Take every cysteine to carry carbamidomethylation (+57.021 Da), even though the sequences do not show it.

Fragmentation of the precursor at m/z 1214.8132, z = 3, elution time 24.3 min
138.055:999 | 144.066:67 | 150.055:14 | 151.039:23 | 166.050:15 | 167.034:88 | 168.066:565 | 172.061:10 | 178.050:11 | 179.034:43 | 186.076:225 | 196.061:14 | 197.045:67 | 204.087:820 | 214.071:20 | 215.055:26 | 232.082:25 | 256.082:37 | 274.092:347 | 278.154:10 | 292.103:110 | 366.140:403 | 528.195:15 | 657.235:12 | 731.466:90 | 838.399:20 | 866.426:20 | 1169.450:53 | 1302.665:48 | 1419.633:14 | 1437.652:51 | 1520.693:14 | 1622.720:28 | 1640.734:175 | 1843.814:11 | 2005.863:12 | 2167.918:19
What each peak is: no assignments
ID: no confident match
Precursor neutral mass: 3641.418 Da

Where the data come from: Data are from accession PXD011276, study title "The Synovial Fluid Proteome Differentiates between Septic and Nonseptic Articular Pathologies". Species sampled: Equus caballus. Recorded for this sample: material: synovial fluid; health: osteochondrosis; extract: ProteoMiner low-abundance protein enrichment, on-bead tryptic digest. The digest was prepared with trypsin. The mass spectrometer used for acquisition was Q Exactive.